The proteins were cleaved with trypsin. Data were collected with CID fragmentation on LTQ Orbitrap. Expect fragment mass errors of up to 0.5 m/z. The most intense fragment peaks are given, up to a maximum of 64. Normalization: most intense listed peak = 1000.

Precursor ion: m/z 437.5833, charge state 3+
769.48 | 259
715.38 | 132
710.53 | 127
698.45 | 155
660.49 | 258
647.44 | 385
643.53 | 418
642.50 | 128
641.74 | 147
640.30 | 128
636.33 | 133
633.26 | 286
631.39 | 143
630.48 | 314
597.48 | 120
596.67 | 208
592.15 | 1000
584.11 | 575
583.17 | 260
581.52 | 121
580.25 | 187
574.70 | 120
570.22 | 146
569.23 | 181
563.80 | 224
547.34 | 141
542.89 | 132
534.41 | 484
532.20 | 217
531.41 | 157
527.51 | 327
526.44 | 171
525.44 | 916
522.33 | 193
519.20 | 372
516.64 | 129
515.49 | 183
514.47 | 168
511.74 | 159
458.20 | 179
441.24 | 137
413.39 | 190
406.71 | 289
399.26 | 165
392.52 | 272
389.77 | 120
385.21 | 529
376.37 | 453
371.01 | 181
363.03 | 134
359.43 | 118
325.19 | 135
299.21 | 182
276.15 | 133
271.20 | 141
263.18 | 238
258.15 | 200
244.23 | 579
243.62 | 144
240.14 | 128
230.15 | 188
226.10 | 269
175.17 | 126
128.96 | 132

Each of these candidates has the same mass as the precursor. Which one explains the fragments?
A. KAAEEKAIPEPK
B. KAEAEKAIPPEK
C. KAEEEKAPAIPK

Best fit: C

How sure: confident, 99%
Explained peaks:
244.23  y2
363.03  y7 2+
441.24  b4-NH3
458.20  b4
525.44  y5
526.44  y5 M+1
534.41  b10 2+
583.17  b11 2+ or y11-H2O 2+
592.15  y11 2+
715.38  b6